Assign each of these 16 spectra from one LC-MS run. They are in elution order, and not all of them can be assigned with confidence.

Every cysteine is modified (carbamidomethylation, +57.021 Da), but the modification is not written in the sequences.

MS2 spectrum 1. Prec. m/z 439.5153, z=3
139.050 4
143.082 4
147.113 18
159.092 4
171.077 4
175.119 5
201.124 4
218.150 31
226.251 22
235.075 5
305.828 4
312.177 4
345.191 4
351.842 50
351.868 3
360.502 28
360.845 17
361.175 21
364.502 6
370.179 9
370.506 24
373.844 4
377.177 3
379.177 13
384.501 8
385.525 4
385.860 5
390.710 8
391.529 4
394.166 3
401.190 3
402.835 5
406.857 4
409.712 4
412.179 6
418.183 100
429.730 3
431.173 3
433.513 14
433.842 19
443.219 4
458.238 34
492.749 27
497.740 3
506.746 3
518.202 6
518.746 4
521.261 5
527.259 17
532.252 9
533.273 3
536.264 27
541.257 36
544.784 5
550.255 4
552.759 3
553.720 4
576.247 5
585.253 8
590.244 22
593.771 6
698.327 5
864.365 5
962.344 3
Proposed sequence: M(ox)SS(ph)PERWEAK, 99%
Modified residues: oxidation on M1 and phosphorylation on S3 | Elemental formula: C52H82N15O21PS | Calculated monoisotopic mass: 1315.5268 Da | Measured neutral mass: 1315.524 Da | Stretches of unproven order: W7-E8
Peaks accounted for:
- 147.113: y1
- 218.150: y2
- 533.273: y4
- 345.191: y5(2+)
- 409.712: y6(2+)
- 458.238: y7(2+)
- 305.828: y7(3+)
- 585.253: y9(2+)
- 235.075: b2
- 201.124: y2-NH3
- 492.749: y8-H3PO4(2+)
- 536.264: y9-H3PO4(2+)
- 576.247: y9-H2O(2+)
- 171.077: b2-CH4SO
- 406.857: parent-H3PO4(3+)
- 418.183: parent-CH4SO(3+)
- 433.513: parent-H2O(3+)
- 433.842: parent-NH3(3+)
- 698.327: int PERWE
- 159.092: imm(W)

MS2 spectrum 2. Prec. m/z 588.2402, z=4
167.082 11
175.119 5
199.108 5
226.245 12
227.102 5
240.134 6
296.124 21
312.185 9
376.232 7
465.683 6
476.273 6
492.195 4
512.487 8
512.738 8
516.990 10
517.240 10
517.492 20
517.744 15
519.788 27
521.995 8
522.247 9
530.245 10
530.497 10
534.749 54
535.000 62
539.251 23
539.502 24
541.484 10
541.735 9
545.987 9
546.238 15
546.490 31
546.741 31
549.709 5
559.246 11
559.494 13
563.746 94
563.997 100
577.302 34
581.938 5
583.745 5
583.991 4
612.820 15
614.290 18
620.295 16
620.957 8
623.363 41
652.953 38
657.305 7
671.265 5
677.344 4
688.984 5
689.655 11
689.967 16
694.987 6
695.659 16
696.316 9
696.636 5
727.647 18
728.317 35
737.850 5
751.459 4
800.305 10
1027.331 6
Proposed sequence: S(ph)PEPHDS(ph)SEADSAEKPTHIR, 55%; else S(ph)PEPHDSS(ph)EADSAEKPTHIR, 40%
Measured neutral mass: 2348.932 Da
Peaks accounted for for the leading candidate:
- 175.119: y1
- 623.363: y5
- 312.185: y5(2+)
- 751.459: y6
- 376.232: y6(2+)
- 476.273: y8(2+)
- 519.788: y9(2+)
- 577.302: y10(2+)
- 612.820: y11(2+)
- 677.344: y12(2+)
- 652.953: y17(3+)
- 728.317: y19(3+)
- 546.490: y19(4+)
- 167.082: b2-H3PO4
- 296.124: b3-H3PO4
- 563.746: parent-H3PO4(4+)
- 546.741: y19(4+)+i
- 563.997: parent-H3PO4(4+)+i

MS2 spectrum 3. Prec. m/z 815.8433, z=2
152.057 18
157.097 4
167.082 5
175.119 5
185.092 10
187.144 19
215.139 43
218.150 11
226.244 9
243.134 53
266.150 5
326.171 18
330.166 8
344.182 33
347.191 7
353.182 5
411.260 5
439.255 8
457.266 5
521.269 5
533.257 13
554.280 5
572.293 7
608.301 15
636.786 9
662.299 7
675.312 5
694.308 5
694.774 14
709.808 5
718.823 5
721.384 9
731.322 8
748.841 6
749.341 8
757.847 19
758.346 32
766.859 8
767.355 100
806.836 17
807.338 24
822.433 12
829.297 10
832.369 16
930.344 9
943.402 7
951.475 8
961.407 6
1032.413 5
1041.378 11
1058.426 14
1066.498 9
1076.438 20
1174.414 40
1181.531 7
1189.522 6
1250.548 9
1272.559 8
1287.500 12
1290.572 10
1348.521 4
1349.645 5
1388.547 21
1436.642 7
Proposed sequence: LETLDETS(ph)EGEEAK, 95%
Modified residues: phosphorylation on S8 | Elemental formula: C63H104N15O33P | Calculated monoisotopic mass: 1629.6659 Da | Measured neutral mass: 1629.672 Da | Stretches of unproven order: L1-E2, G10-E11, A13-K14
Peaks accounted for:
- 218.150: y2
- 347.191: y3
- 533.257: y5
- 662.299: y6
- 829.297: y7
- 930.344: y8
- 1174.414: y10
- 1287.500: y11
- 1388.547: y12
- 694.774: y12(2+)
- 243.134: b2
- 344.182: b3
- 457.266: b4
- 572.293: b5
- 330.166: y3-NH3
- 731.322: y7-H3PO4
- 832.369: y8-H3PO4
- 961.407: y9-H3PO4
- 1041.378: y9-H2O
- 1076.438: y10-H3PO4
- 1189.522: y11-H3PO4
- 1290.572: y12-H3PO4
- 326.171: b3-H2O
- 439.255: b4-H2O
- 554.280: b5-H2O
- 215.139: a2
- 766.859: parent-H3PO4(2+)
- 806.836: parent-H2O(2+)
- 807.338: parent-H2O(2+)+i

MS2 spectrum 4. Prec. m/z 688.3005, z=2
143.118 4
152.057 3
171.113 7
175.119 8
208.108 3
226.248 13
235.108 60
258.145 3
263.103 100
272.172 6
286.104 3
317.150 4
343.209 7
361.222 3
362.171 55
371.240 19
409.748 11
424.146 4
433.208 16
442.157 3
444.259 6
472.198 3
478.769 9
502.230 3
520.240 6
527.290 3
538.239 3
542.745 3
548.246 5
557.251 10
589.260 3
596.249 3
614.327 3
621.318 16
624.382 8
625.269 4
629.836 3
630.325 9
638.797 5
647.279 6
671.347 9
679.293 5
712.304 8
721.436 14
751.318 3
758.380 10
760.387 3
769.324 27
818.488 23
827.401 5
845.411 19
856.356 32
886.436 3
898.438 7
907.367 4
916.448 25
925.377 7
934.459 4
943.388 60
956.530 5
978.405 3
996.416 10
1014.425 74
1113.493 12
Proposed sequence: DFVASSGSSS(ph)PVR, 95%
Modified residues: phosphorylation on S10 | Elemental formula: C54H87N16O24P | Calculated monoisotopic mass: 1374.5817 Da | Measured neutral mass: 1374.586 Da | Stretches of unproven order: D1-F2, P11-V12
Peaks accounted for:
- 175.119: y1
- 371.240: y3
- 538.239: y4
- 625.269: y5
- 712.304: y6
- 769.324: y7
- 856.356: y8
- 943.388: y9
- 472.198: y9(2+)
- 1014.425: y10
- 1113.493: y11
- 557.251: y11(2+)
- 263.103: b2
- 362.171: b3
- 433.208: b4
- 520.240: b5
- 751.318: b8
- 527.290: y5-H3PO4
- 614.327: y6-H3PO4
- 671.347: y7-H3PO4
- 758.380: y8-H3PO4
- 845.411: y9-H3PO4
- 925.377: y9-H2O
- 916.448: y10-H3PO4
- 996.416: y10-H2O
- 548.246: y11-H2O(2+)
- 502.230: b5-H2O
- 589.260: b6-H2O
- 235.108: a2
- 679.293: parent-H2O(2+)
- 143.118: int VA-CO
- 171.113: int VA
- 258.145: int VAS

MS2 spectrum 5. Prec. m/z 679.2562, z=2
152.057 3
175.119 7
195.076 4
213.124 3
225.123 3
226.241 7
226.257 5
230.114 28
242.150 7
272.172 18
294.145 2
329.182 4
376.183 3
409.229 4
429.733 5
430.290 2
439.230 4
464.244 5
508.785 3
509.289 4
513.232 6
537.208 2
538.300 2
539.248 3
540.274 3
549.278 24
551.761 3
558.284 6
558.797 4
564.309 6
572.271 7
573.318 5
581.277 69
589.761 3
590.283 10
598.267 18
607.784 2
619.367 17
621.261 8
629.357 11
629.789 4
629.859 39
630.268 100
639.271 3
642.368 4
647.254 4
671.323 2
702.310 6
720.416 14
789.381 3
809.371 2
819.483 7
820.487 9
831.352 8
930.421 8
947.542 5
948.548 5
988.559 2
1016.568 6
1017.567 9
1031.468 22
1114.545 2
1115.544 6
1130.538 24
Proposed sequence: SM(ox)S(ph)FS(ph)PDRVR, 55%; else S(ph)M(ox)SFS(ph)PDRVR, 40%
Measured neutral mass: 1356.498 Da
Peaks accounted for for the leading candidate:
- 175.119: y1
- 430.290: y3
- 642.368: y5
- 809.371: y6
- 429.733: y7-H3PO4(2+)
- 513.232: y8-H3PO4(2+)
- 630.268: parent-H3PO4(2+)
- 647.254: parent-CH4SO(2+)

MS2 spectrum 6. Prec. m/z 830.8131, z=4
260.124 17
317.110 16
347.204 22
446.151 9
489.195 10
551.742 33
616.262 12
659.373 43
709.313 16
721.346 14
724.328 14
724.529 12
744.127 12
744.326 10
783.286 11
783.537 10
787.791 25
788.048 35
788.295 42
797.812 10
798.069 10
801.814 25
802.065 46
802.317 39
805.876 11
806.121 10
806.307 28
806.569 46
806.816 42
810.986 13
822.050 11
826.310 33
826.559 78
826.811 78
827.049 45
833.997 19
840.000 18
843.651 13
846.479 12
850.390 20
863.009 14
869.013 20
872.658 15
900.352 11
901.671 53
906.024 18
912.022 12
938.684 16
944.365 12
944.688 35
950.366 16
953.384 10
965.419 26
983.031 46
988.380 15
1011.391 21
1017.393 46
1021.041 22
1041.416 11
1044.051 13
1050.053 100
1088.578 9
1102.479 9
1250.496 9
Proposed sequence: TASNDES(ph)SSFDGHDEEDSVEHDESTADTAR, 30%; else TASNDESS(ph)SFDGHDEEDSVEHDESTADTAR, 25%; else TASNDESSS(ph)FDGHDEEDSVEHDESTADTAR, 25%
Measured neutral mass: 3319.223 Da
Peaks accounted for for the leading candidate:
- 347.204: y3
- 721.346: y7
- 850.390: y8
- 965.419: y9
- 1102.479: y10
- 551.742: y10(2+)
- 616.262: y11(2+)
- 709.313: y13(2+)
- 953.384: y17(2+)
- 901.671: y24(3+)
- 944.688: y25(3+)
- 983.031: y26(3+)
- 1021.041: y27(3+)
- 1050.053: y28(3+)
- 787.791: y28(4+)
- 260.124: b3
- 489.195: b5
- 1041.416: y19-H2O(2+)
- 826.310: parent-H2O(4+)
- 826.559: parent-NH3(4+)
- 317.110: int SND
- 446.151: int SNDE
- 788.048: y28(4+)+i
- 788.295: y28(4+)+2i
- 826.811: parent-NH3(4+)+i

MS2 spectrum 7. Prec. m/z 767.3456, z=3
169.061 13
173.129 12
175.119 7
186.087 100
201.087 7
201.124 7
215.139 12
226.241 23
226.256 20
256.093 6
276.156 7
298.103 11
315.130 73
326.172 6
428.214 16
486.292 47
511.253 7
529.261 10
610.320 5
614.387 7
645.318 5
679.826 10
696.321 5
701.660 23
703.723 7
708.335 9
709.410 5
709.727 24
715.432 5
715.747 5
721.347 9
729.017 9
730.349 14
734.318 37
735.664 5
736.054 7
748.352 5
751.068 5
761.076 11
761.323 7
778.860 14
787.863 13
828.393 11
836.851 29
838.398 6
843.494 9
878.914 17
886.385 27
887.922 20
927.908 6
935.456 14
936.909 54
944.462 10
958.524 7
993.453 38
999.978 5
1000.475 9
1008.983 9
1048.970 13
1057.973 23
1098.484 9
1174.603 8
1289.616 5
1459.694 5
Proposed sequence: NAELTVDTS(ph)DSEDQTKPLEK, 95%; else NAELTVDT(ph)SDSEDQTKPLEK, 5%
Modified residues: phosphorylation on S9 | Elemental formula: C91H151N24O43P | Calculated monoisotopic mass: 2299.0104 Da | Measured neutral mass: 2299.015 Da | Stretches of unproven order: N1-A2, D7-S9, S11-E12, P17-L18, E19-K20
Peaks accounted for for the leading candidate:
- 276.156: y2
- 486.292: y4
- 614.387: y5
- 715.432: y6
- 843.494: y7
- 958.524: y8
- 1174.603: y10
- 1289.616: y11
- 645.318: y11(2+)
- 836.851: y14(2+)
- 886.385: y15(2+)
- 936.909: y16(2+)
- 993.453: y17(2+)
- 1057.973: y18(2+)
- 186.087: b2
- 315.130: b3
- 428.214: b4
- 529.261: b5
- 679.826: y12-H3PO4(2+)
- 1459.694: y13-H3PO4
- 730.349: y13-H3PO4(2+)
- 787.863: y14-H3PO4(2+)
- 887.922: y16-H3PO4(2+)
- 927.908: y16-H2O(2+)
- 944.462: y17-H3PO4(2+)
- 1008.983: y18-H3PO4(2+)
- 1048.970: y18-H2O(2+)
- 169.061: b2-NH3
- 298.103: b3-NH3
- 511.253: b5-H2O
- 610.320: b6-H2O
- 173.129: int TV-CO
- 201.087: int AE
- 201.124: int TV
- 215.139: int LT

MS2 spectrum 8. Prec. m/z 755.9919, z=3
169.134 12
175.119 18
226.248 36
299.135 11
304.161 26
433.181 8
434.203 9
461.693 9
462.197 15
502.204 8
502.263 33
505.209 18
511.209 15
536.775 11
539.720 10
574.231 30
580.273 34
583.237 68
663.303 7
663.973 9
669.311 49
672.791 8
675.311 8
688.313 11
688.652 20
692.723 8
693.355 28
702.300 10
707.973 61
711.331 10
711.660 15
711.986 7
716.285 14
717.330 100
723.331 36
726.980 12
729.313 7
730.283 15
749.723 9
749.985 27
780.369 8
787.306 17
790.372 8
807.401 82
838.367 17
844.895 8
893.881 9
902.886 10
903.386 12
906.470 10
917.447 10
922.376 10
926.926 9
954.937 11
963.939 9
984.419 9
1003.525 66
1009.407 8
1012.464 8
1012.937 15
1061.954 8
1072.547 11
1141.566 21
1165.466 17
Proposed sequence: SGPGYEHGHSSS(ph)PVNLFEER, 75%; else SGPGYEHGHSS(ph)SPVNLFEER, 20%
Measured neutral mass: 2264.954 Da
Peaks accounted for for the leading candidate:
- 175.119: y1
- 304.161: y2
- 580.273: y4
- 693.355: y5
- 807.401: y6
- 906.470: y7
- 1003.525: y8
- 502.263: y8(2+)
- 672.791: y11(2+)
- 838.367: y14(2+)
- 902.886: y15(2+)
- 984.419: y16(2+)
- 1012.937: y17(2+)
- 707.973: y18(3+)
- 726.980: y19(3+)
- 299.135: b4
- 462.197: b5
- 922.376: b9
- 461.693: b9(2+)
- 1009.407: b10
- 505.209: b10(2+)
- 730.283: b14(2+)
- 787.306: b15(2+)
- 790.372: y6-NH3
- 1072.547: y9-H3PO4
- 536.775: y9-H3PO4(2+)
- 893.881: y15-H2O(2+)
- 963.939: y17-H3PO4(2+)
- 1012.464: y18-H3PO4(2+)
- 539.720: b11-H2O(2+)
- 1165.466: b12-H3PO4
- 583.237: b12-H3PO4(2+)
- 434.203: a5
- 723.331: parent-H3PO4(3+)
- 749.985: parent-H2O(3+)
- 903.386: y15(2+)+i

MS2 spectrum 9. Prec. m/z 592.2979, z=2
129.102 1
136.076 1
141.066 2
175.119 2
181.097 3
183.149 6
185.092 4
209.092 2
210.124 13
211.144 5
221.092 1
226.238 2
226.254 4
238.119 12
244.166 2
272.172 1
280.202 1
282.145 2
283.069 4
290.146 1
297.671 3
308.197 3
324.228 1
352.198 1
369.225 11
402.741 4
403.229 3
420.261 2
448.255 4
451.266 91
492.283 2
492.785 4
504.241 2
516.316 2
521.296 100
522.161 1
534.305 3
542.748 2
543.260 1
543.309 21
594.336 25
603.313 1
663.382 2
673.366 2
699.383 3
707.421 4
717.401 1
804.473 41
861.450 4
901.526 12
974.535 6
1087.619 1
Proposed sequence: TT(ph)PPLPQPPR, 95%
Modified residues: phosphorylation on T2 | Elemental formula: C50H83N14O17P | Calculated monoisotopic mass: 1182.5798 Da | Measured neutral mass: 1182.581 Da | Stretches of unproven order: T1-T2, P6-Q7
Peaks accounted for:
- 175.119: y1
- 272.172: y2
- 369.225: y3
- 594.336: y5
- 297.671: y5(2+)
- 707.421: y6
- 804.473: y7
- 402.741: y7(2+)
- 901.526: y8
- 451.266: y8(2+)
- 283.069: b2
- 352.198: y3-NH3
- 492.785: y9-H3PO4(2+)
- 185.092: b2-H3PO4
- 282.145: b3-H3PO4
- 492.283: b5-H3PO4
- 543.309: parent-H3PO4(2+)
- 183.149: int PL-CO
- 211.144: int PL
- 308.197: int PPL

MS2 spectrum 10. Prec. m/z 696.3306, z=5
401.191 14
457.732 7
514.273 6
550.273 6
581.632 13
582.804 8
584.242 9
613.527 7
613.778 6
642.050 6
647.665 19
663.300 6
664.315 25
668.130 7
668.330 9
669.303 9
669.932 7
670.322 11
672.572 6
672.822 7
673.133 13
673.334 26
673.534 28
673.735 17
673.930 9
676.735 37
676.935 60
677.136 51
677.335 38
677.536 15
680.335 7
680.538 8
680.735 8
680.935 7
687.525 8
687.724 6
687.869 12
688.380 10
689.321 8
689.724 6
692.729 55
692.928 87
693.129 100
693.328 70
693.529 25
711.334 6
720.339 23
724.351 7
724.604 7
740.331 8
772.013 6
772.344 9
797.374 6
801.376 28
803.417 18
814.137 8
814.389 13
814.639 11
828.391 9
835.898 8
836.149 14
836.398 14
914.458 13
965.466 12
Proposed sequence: HS(ph)GSNTPFSSRPTTPTHGSSPIHLLHNFNNR, 15%; else HSGSNT(ph)PFSSRPTTPTHGSSPIHLLHNFNNR, 15%; else HSGSNTPFSSRPTT(ph)PTHGSSPIHLLHNFNNR, 15%; else HSGSNTPFS(ph)SRPTTPTHGSSPIHLLHNFNNR, 15%
Measured neutral mass: 3476.617 Da
Peaks accounted for for the leading candidate:
- 550.273: y4
- 664.315: y5
- 801.376: y6
- 401.191: y6(2+)
- 914.458: y7
- 457.732: y7(2+)
- 514.273: y8(2+)
- 582.804: y9(2+)
- 687.869: y11(2+)
- 803.417: y14(2+)
- 581.632: y15(3+)
- 647.665: y17(3+)
- 772.013: b22(3+)
- 720.339: b14-H3PO4(2+)
- 676.735: parent-H3PO4(5+)
- 692.729: parent-H2O(5+)
- 692.928: parent-NH3(5+)
- 676.935: parent-H3PO4(5+)+i
- 677.136: parent-H3PO4(5+)+2i
- 677.335: parent-H3PO4(5+)+3i
- 693.129: parent-NH3(5+)+i
- 693.328: parent-NH3(5+)+2i
- 693.529: parent-NH3(5+)+3i
- 772.344: b22(3+)+i

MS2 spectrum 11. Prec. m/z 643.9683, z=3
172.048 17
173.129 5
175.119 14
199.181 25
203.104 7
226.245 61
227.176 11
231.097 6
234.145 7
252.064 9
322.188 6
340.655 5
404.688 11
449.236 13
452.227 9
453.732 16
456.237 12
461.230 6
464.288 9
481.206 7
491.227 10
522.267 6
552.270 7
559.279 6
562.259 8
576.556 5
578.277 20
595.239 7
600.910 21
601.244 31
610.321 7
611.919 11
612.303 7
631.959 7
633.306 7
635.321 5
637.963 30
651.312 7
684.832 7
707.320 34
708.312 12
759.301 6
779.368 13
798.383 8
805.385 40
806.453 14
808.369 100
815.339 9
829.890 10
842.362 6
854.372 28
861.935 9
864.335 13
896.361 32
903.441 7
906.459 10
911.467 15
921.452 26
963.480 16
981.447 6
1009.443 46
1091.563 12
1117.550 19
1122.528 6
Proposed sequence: TKDS(ph)PVMGLLTEENTSK, 70%; else T(ph)KDSPVMGLLTEENTSK, 25%
Measured neutral mass: 1928.883 Da
Peaks accounted for for the leading candidate:
- 234.145: y2
- 449.236: y4
- 578.277: y5
- 707.320: y6
- 808.369: y7
- 404.688: y7(2+)
- 921.452: y8
- 461.230: y8(2+)
- 1091.563: y10
- 896.361: b8
- 1009.443: b9
- 1122.528: b10
- 903.441: y8-H2O
- 452.227: y8-H2O(2+)
- 842.362: y15-NH3(2+)
- 610.321: b6-H3PO4
- 798.383: b8-H3PO4
- 911.467: b9-H3PO4
- 456.237: b9-H3PO4(2+)
- 981.447: a9
- 637.963: parent-H2O(3+)
- 199.181: int LL-CO
- 203.104: int TE-CO
- 227.176: int LL
- 231.097: int TE

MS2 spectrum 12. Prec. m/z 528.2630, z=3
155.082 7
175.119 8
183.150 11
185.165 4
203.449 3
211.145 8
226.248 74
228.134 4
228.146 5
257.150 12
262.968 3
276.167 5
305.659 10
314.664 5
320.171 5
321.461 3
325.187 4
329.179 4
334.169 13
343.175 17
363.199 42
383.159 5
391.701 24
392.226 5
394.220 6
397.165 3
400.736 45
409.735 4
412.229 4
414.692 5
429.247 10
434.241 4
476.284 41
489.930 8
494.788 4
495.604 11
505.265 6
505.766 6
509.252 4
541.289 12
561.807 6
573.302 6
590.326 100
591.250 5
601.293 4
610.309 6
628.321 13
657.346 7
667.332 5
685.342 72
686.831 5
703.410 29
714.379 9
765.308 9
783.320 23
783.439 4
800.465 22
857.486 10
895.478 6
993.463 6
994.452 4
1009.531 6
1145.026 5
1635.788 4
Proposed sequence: RAPS(ph)FSGPLNLSTR, 75%; else RAPSFS(ph)GPLNLSTR, 20%
Measured neutral mass: 1581.767 Da
Peaks accounted for for the leading candidate:
- 175.119: y1
- 276.167: y2
- 363.199: y3
- 476.284: y4
- 590.326: y5
- 703.410: y6
- 800.465: y7
- 400.736: y7(2+)
- 857.486: y8
- 429.247: y8(2+)
- 228.146: b2
- 783.320: b7
- 993.463: b9
- 573.302: y5-NH3
- 783.439: y7-NH3
- 392.226: y7-NH3(2+)
- 394.220: b4-H3PO4
- 541.289: b5-H3PO4
- 628.321: b6-H3PO4
- 314.664: b6-H3PO4(2+)
- 685.342: b7-H3PO4
- 765.308: b7-H2O
- 343.175: b7-H3PO4(2+)
- 383.159: b7-H2O(2+)
- 391.701: b8-H3PO4(2+)
- 895.478: b9-H3PO4
- 1009.531: b10-H3PO4
- 505.265: b10-H3PO4(2+)
- 561.807: b11-H3PO4(2+)
- 495.604: parent-H3PO4(3+)
- 155.082: int GP
- 183.150: int PL-CO
- 211.145: int PL
- 228.134: int LN
- 325.187: int PLN
- 505.766: b10-H3PO4(2+)+i

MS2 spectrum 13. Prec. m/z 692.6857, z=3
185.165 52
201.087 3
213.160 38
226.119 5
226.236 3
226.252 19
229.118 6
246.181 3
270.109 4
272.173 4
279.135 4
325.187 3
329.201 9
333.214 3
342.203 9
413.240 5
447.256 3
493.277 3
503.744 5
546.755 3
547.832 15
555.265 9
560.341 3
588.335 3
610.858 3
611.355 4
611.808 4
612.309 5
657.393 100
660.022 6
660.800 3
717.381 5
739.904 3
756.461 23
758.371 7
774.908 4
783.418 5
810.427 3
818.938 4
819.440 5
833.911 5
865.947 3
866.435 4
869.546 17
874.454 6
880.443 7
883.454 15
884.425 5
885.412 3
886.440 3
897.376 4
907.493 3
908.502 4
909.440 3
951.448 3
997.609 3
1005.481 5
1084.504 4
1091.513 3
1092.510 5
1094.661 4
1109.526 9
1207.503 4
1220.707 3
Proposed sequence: IVEASSGNGS(ph)PQLVPLNSVK, 98%
Modified residues: phosphorylation on S10 | Elemental formula: C86H147N24O33P | Calculated monoisotopic mass: 2075.0300 Da | Measured neutral mass: 2075.035 Da | Stretches of unproven order: I1-V2, S5-N8, G9-S10, V19-K20
Peaks accounted for:
- 246.181: y2
- 333.214: y3
- 447.256: y4
- 560.341: y5
- 657.393: y6
- 329.201: y6(2+)
- 756.461: y7
- 869.546: y8
- 997.609: y9
- 1094.661: y10
- 547.832: y10(2+)
- 213.160: b2
- 342.203: b3
- 413.240: b4
- 758.371: b8
- 1207.503: b12
- 1220.707: y12-H3PO4
- 610.858: y12-H3PO4(2+)
- 739.904: y15-H3PO4(2+)
- 783.418: y16-H3PO4(2+)
- 818.938: y17-H3PO4(2+)
- 883.454: y18-H3PO4(2+)
- 1109.526: b12-H3PO4
- 185.165: a2
- 660.022: parent-H3PO4(3+)
- 201.087: int EA
- 226.119: int PQ
- 229.118: int VE
- 325.187: int PLN
- 611.355: y12-H3PO4(2+)+i
- 819.440: y17-H3PO4(2+)+i

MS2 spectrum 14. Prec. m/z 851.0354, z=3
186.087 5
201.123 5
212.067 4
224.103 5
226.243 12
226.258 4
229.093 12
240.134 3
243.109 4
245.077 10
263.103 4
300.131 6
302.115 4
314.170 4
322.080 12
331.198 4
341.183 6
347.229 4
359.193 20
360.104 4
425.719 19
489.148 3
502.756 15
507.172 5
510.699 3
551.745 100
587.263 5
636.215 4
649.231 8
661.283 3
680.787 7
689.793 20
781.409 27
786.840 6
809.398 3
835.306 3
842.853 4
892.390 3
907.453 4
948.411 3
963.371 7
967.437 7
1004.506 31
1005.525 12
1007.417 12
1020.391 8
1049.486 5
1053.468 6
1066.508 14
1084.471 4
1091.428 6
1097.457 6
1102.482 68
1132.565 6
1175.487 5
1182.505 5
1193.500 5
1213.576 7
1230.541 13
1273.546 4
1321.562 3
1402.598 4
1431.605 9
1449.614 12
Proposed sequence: LSGTPGM(ox)TMDWQGAPGS(ph)PSSYTVK, 55%; else LSGTPGMTM(ox)DWQGAPGS(ph)PSSYTVK, 40%
Measured neutral mass: 2550.084 Da
Peaks accounted for for the leading candidate:
- 347.229: y3
- 781.409: y7
- 948.411: y8
- 1102.482: y10
- 551.745: y10(2+)
- 587.263: y11(2+)
- 1230.541: y12
- 201.123: b2
- 359.193: b4
- 892.390: b9
- 1007.417: b10
- 1193.500: b11
- 1321.562: b12
- 1449.614: b14
- 425.719: y8-H3PO4(2+)
- 907.453: y9-H3PO4
- 1004.506: y10-H3PO4
- 1084.471: y10-H2O
- 502.756: y10-H3PO4(2+)
- 1132.565: y12-H3PO4
- 240.134: b3-H2O
- 341.183: b4-H2O
- 1175.487: b11-H2O
- 1431.605: b14-H2O
- 331.198: a4
- 186.087: int QG
- 302.115: int DW
- 322.080: int PGS(ph)
- 649.231: int PGM(ox)TMD

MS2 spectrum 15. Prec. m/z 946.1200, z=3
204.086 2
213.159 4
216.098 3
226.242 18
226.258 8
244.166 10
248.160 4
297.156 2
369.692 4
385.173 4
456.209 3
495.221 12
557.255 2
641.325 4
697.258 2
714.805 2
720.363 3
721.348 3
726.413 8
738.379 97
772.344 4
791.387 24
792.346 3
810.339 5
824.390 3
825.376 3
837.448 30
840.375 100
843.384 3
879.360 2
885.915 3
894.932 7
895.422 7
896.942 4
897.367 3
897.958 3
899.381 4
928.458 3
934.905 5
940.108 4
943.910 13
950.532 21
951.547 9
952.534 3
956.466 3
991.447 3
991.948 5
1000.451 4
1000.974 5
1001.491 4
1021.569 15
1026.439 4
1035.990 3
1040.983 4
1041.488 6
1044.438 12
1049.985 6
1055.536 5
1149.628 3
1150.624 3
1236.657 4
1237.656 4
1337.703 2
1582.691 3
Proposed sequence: S(ph)ESANKLSFPSAEATSQAIVPPNGEPK, 70%; else SES(ph)ANKLSFPSAEATSQAIVPPNGEPK, 30%
Measured neutral mass: 2835.338 Da
Peaks accounted for for the leading candidate:
- 244.166: y2
- 641.325: y6
- 738.379: y7
- 369.692: y7(2+)
- 837.448: y8
- 950.532: y9
- 1021.569: y10
- 1149.628: y11
- 1236.657: y12
- 1337.703: y13
- 697.258: b6
- 810.339: b7
- 897.367: b8
- 1044.438: b9
- 714.805: b13(2+)
- 943.910: b18(2+)
- 1000.451: b19(2+)
- 1049.985: b20(2+)
- 720.363: y7-H2O
- 721.348: y7-NH3
- 879.360: b8-H2O
- 1026.439: b9-H2O
- 1582.691: b15-H2O
- 899.381: b17-H2O(2+)
- 894.932: b18-H3PO4(2+)
- 934.905: b18-H2O(2+)
- 991.447: b19-H2O(2+)
- 991.948: b19-NH3(2+)
- 1040.983: b20-H2O(2+)
- 940.108: parent-H2O(3+)
- 213.159: int IV
- 216.098: int SQ
- 385.173: int PSAE
- 456.209: int PSAEA
- 495.221: int PPNGE
- 557.255: int PSAEAT
- 1041.488: b20-H2O(2+)+i
- 1150.624: y11+i
- 1237.656: y12+i

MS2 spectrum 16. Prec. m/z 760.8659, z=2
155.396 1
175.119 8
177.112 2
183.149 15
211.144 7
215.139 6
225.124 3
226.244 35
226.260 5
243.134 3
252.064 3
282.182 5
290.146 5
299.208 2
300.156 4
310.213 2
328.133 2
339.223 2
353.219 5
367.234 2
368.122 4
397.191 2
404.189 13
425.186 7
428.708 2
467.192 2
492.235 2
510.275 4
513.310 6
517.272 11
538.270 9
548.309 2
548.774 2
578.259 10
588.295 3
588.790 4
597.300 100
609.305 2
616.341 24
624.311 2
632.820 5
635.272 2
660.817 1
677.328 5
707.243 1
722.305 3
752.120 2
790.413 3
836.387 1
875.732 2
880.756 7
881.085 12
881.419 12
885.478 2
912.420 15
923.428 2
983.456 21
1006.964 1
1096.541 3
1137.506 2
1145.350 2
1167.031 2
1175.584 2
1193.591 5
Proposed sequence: LS(ph)NVVFRSIPT(ph)K, 40%; else LSNVVFRS(ph)IPT(ph)K, 10%
Measured neutral mass: 1519.717 Da
Peaks accounted for for the leading candidate:
- 983.456: b8
- 492.235: b8(2+)
- 1096.541: b9
- 548.774: b9(2+)
- 1193.591: b10
- 597.300: b10(2+)
- 885.478: b8-H3PO4
- 1175.584: b10-H2O
- 548.309: b10-H3PO4(2+)
- 588.295: b10-H2O(2+)
- 588.790: b10-NH3(2+)

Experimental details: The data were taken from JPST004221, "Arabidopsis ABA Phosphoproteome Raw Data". The sample was taken from Arabidopsis thaliana. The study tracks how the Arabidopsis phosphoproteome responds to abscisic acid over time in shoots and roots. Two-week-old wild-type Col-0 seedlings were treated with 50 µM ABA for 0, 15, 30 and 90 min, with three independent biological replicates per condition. Sample details: strain: Col-0; genotype: wild type; material: shoot; treatment: abscisic acid (ABA); dose: 50 µM; time: 90 min; extract: phosphopeptide enrichment (HAMMOC). Enzyme used for proteolysis: trypsin. These are HCD spectra acquired on Q Exactive.